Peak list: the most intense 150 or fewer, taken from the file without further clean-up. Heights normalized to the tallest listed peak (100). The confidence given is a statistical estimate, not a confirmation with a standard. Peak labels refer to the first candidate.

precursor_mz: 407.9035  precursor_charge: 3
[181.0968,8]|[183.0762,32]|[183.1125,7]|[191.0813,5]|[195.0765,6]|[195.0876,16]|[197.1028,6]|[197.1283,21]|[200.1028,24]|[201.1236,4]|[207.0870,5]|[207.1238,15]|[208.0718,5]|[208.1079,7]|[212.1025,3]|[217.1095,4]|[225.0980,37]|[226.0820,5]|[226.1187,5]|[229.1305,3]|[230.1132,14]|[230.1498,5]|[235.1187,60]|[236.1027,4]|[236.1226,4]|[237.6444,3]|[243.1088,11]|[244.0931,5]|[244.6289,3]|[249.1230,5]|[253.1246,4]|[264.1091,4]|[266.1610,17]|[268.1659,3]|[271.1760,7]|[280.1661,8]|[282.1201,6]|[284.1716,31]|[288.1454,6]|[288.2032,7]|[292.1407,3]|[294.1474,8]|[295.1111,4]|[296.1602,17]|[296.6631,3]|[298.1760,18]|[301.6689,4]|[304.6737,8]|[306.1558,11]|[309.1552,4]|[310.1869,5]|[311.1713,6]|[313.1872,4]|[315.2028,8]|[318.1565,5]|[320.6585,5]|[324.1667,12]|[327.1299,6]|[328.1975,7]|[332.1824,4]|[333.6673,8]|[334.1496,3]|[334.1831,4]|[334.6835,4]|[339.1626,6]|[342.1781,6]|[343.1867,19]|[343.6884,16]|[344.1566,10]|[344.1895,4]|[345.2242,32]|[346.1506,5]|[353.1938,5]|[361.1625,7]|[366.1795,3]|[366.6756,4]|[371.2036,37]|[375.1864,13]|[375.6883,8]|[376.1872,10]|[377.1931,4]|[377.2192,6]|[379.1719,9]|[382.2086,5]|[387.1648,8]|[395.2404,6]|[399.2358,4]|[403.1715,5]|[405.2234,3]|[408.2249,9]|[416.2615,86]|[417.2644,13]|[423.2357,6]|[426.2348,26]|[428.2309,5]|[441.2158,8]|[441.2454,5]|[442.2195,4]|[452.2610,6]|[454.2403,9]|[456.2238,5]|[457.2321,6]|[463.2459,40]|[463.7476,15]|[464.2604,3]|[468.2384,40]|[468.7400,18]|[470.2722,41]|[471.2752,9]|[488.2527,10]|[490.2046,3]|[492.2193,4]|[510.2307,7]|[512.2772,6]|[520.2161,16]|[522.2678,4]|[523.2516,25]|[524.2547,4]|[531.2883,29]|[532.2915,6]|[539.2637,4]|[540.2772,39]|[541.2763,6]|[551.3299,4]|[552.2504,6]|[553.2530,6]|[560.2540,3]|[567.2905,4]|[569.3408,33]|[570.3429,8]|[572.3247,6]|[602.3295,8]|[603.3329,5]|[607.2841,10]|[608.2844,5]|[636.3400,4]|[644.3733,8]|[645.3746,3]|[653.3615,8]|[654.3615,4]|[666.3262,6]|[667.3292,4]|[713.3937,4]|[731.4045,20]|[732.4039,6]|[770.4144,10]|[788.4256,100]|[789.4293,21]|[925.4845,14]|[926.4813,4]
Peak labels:
mz,ion
284.1716,y_2+
371.2036,y_3+
470.2722,y_4+
569.3408,y_5+
197.1283,b_2+
298.1760,b_3+
426.2348,b_4+
540.2772,b_5+
653.3615,b_6+
266.1610,y_2-H2O+
353.1938,y_3-H2O+
452.2610,y_4-H2O+
551.3299,y_5-H2O+
280.1661,b_3-H2O+
522.2678,b_5-H2O+
523.2516,b_5-NH3+
636.3400,b_6-NH3+
306.1558,internal VSH-H2O
324.1667,internal VSH
344.1566,internal TQN
423.2357,internal VVSH
471.2752,y_4+ 13C
524.2547,b_5-NH3+ 13C
541.2763,b_5+ 13C
570.3429,y_5+ 13C
654.3615,b_6+ 13C
Hits:
- PVTQNIVVSHK, near certain
Modifications: none | Elemental formula: C54H92N16O16 | Bond coverage: 8 of 10 | Observed mass: 1220.689 Da | Cleavage: one end was not made by the enzyme | Order not fixed by the main ion series: P1-V2, H10-K11

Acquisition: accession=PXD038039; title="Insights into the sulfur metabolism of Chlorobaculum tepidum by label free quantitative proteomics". Biological source: Chlorobaculum tepidum TLS. Conditions of this sample: material: whole cell lysate; time: 40 hours post incubation. The protease here was trypsin. The technique used to fragment the peptides was HCD.